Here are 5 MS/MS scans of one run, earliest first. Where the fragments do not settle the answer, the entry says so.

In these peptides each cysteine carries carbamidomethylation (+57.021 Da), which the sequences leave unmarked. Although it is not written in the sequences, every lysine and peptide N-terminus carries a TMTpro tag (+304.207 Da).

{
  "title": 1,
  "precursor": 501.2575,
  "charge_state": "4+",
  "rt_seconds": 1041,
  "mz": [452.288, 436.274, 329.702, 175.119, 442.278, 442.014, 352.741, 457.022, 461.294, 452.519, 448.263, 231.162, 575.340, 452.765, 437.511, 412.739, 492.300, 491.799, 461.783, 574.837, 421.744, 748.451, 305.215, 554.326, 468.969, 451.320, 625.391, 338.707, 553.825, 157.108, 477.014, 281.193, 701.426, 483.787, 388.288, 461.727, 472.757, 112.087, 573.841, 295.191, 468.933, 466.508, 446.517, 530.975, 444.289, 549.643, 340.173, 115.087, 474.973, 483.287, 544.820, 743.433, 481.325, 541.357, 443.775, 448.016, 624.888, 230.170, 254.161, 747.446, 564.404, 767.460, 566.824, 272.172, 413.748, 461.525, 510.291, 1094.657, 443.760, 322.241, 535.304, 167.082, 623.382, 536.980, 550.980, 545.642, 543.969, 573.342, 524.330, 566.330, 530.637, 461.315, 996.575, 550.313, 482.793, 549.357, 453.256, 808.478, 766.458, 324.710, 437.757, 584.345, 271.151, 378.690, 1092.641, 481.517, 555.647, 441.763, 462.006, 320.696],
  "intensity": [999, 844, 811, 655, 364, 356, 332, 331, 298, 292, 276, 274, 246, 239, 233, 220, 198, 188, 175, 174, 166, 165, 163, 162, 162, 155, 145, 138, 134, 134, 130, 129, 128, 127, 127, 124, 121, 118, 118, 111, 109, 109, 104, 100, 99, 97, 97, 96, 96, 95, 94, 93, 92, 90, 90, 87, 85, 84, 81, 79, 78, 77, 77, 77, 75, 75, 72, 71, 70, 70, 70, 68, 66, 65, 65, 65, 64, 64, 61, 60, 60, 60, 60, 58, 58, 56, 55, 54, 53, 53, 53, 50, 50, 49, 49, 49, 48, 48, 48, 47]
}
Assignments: 175.119 y_1, 541.357 y_4, 491.799 y_8^2+, 461.315 b_1, 231.162 b_1^2+, 295.191 b_2^2+, 378.690 b_3^2+, 157.108 y_1-H2O, 524.330 y_4-NH3, 482.793 y_8-H2O^2+, 483.287 y_8-NH3^2+, 574.837 y_10-H3PO4^2+, 329.702 b_3-H3PO4^2+, 461.727 b_5-H3PO4^2+, 112.087 immonium R-NH3, 305.215 cleaved tag, 492.300 y_8^2+ isotope, 575.340 y_10-H3PO4^2+ isotope
First choice: RQS[+79.9663]PS[+79.9663]PSTRPIRR - 65% / RQS[+79.9663]PSPS[+79.9663]TRPIRR - 20% / RQS[+79.9663]PSPST[+79.9663]RPIRR - 10%
Positional isomers that this scan does not fully resolve.
Species: Homo sapiens

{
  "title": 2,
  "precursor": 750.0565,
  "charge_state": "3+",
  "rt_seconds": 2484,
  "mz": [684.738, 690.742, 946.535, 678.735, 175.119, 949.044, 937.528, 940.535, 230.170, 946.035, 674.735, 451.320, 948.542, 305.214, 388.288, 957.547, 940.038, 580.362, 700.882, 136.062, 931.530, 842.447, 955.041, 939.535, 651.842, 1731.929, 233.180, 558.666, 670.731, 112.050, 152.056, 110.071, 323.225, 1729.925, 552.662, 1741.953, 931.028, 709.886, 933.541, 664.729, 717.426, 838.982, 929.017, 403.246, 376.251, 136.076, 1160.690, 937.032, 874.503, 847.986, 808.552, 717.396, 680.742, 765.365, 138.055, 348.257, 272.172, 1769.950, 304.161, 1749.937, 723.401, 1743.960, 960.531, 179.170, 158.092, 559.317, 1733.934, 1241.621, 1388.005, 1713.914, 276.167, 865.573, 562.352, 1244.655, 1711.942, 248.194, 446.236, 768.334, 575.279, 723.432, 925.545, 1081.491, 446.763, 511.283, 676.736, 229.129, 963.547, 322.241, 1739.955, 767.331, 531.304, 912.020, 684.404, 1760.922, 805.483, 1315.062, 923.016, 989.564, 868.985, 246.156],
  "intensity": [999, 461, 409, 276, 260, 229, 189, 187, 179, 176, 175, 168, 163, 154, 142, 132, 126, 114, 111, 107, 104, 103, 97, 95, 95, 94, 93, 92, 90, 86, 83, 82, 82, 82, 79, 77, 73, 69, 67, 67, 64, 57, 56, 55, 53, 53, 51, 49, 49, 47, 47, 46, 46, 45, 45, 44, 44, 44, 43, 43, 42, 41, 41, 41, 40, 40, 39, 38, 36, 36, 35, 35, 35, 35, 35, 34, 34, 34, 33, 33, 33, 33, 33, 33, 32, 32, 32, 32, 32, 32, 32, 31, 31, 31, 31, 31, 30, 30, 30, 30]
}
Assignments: 175.119 y_1, 304.161 y_2, 376.251 b_1, 808.552 b_2, 865.573 b_3, 158.092 y_1-NH3, 805.483 y_4-H3PO4, 403.246 y_4-H3PO4^2+, 446.763 y_5-H3PO4^2+, 511.283 y_6-H3PO4^2+, 1160.690 b_6-H3PO4, 348.257 a_1, 717.396 p-H3PO4^3+, 305.214 cleaved tag
First choice: AKGPS[+79.9663]ESS[+79.9663]KER - 85%
Modifications: phosphorylation on S5 and phosphorylation on S8 | Species: Homo sapiens

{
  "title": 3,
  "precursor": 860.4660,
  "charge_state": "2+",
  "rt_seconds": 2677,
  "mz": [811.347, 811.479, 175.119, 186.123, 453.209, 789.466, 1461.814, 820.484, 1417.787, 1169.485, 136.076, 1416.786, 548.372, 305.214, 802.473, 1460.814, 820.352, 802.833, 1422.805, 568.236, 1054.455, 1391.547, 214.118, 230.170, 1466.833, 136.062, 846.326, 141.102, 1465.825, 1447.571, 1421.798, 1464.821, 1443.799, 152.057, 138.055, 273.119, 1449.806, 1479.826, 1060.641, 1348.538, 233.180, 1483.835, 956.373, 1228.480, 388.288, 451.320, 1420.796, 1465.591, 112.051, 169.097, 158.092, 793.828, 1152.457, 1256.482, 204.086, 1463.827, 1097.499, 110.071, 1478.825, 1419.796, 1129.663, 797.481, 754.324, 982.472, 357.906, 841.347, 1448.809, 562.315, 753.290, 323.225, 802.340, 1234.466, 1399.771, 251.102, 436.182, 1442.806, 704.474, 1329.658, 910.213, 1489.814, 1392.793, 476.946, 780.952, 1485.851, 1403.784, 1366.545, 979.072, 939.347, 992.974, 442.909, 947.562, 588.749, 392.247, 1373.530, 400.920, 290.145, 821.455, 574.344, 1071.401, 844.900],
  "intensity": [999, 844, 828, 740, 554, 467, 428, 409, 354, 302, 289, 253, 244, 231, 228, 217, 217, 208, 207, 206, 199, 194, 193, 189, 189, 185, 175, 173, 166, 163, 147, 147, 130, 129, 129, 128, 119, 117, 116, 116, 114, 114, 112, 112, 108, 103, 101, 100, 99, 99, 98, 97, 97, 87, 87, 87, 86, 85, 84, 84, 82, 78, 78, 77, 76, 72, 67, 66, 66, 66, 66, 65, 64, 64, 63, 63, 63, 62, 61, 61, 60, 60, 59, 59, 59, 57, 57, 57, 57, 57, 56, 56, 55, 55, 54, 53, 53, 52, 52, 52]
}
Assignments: 451.320 y_1, 548.372 y_2, 704.474 y_3, 947.562 y_5, 1060.641 y_6, 574.344 y_7^2+, 392.247 b_1, 1129.663 y_7-H2O, 562.315 b_3-H3PO4, 811.479 p-H3PO4^2+, 305.214 cleaved tag
First choice: ST[+79.9663]SLNERPK - 60% / STS[+79.9663]LNERPK - 25%
Positional isomers that this scan does not fully resolve.
Species: Homo sapiens

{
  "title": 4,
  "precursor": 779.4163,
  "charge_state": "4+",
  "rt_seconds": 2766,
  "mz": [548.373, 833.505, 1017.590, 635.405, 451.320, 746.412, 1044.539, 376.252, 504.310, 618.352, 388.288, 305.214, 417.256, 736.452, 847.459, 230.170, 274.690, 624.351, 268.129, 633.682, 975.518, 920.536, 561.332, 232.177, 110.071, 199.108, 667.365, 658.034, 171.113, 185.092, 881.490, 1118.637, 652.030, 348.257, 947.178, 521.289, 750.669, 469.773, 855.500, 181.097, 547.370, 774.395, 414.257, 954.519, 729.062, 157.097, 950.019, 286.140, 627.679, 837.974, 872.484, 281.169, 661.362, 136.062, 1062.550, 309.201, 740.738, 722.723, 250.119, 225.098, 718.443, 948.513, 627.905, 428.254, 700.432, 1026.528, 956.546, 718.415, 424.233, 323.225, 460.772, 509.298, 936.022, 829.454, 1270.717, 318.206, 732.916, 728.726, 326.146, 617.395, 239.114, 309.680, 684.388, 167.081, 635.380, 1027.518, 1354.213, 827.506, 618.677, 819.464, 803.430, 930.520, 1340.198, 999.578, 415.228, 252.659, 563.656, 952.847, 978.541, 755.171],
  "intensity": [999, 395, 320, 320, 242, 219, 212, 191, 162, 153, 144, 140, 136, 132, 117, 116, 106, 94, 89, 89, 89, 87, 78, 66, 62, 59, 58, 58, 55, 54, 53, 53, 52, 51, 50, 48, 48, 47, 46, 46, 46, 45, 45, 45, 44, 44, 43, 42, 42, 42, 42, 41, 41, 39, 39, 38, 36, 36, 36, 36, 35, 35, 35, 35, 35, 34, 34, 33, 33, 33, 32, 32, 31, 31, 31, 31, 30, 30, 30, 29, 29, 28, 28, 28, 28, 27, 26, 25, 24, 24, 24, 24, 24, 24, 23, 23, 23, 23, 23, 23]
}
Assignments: 451.320 y_1, 548.373 y_2, 274.690 y_2^2+, 635.405 y_3, 318.206 y_3^2+, 736.452 y_4, 833.505 y_5, 417.256 y_5^2+, 920.536 y_6, 460.772 y_6^2+, 1017.590 y_7, 509.298 y_7^2+, 1118.637 y_8, 376.252 b_1, 504.310 b_2, 561.332 b_3, 618.352 b_4, 746.412 b_5, 847.459 b_6, 975.518 b_7, 617.395 y_3-H2O, 309.201 y_3-H2O^2+, 718.443 y_4-H2O, 999.578 y_7-H2O, 829.454 b_6-H2O, 1044.539 b_8-H3PO4, 837.974 b_11-H3PO4^2+, 881.490 b_12-H3PO4^2+, 950.019 b_13-H3PO4^2+, 348.257 a_1, 718.415 a_5, 819.464 a_6, 157.097 internal-PS-CO, 167.081 internal-PS-H2O, 171.113 internal-PT-CO, 181.097 internal-PT-H2O, 185.092 internal-PS, 199.108 internal-PT, 225.098 internal-SH, 239.114 internal-HT, 268.129 internal-TPS-H2O, 286.140 internal-TPS, 326.146 internal-SHT, 855.500 internal-PTKSH, 956.546 internal-PTKSHT, 110.071 immonium H, 305.214 cleaved tag
First choice: AQGGQTQS[+79.9663]PTKSHTPSPTSPK - 55% / AQGGQTQSPT[+79.9663]KSHTPSPTSPK - 40% / AQGGQTQSPTKS[+79.9663]HTPSPTSPK - 5%
Positional isomers that this scan does not fully resolve.
Species: Homo sapiens

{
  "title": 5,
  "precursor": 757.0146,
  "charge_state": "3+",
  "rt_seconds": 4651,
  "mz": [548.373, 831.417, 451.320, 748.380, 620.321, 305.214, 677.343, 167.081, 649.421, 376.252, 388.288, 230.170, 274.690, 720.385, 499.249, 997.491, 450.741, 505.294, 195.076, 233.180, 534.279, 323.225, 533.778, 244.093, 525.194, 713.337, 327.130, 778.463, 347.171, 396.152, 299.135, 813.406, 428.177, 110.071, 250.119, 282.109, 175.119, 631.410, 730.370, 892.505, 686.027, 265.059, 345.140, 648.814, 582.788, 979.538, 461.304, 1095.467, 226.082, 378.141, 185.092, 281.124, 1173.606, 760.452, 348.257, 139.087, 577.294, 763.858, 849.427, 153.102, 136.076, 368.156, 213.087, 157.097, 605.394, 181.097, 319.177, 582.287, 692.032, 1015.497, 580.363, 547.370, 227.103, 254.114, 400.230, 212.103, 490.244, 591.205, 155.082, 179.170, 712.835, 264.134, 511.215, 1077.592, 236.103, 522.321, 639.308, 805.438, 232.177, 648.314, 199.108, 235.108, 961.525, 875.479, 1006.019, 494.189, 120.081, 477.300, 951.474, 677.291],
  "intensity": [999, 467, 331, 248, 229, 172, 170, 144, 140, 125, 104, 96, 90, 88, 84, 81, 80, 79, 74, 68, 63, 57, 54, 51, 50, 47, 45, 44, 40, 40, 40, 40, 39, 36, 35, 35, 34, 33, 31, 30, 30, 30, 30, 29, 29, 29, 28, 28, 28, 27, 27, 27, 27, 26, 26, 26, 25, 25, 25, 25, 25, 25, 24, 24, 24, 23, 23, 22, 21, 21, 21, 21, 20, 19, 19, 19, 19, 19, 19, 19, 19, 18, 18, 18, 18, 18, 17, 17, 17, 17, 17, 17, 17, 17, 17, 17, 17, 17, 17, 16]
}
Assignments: 451.320 y_1, 548.373 y_2, 274.690 y_2^2+, 649.421 y_3, 778.463 y_4, 892.505 y_5, 979.538 y_6, 376.252 b_1, 505.294 b_2, 620.321 b_3, 677.343 b_4, 748.380 b_5, 631.410 y_3-H2O, 760.452 y_4-H2O, 875.479 y_5-NH3, 961.525 y_6-H2O, 730.370 b_5-H2O, 831.417 b_6-H3PO4, 1095.467 b_8-H3PO4, 348.257 a_1, 477.300 a_2, 720.385 a_5, 157.097 internal-PS-CO, 167.081 internal-PS-H2O, 181.097 internal-TP-H2O, 185.092 internal-PS, 199.108 internal-TP, 226.082 internal-NE-H2O, 244.093 internal-NE, 265.059 internal-PS[+79.9663], 281.124 internal-PSN-H2O, 299.135 internal-PSN, 327.130 internal-NET-H2O, 345.140 internal-NET, 428.177 internal-PSNE, 305.214 cleaved tag
First choice: AEDGAT[+79.9663]PS[+79.9663]PSNETPK - 80% / AEDGATPS[+79.9663]PS[+79.9663]NETPK - 10% / AEDGAT[+79.9663]PSPS[+79.9663]NETPK - 5%
Positional isomers that this scan does not fully resolve.
Species: Homo sapiens

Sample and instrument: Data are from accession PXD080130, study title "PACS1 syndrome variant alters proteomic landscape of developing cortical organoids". The sample derives from Homo sapiens. Recorded for this sample: material: cortical organoids. The enzyme used for digestion was trypsin. Mass spectrometer: Orbitrap Fusion Lumos. Fragmentation method: HCD.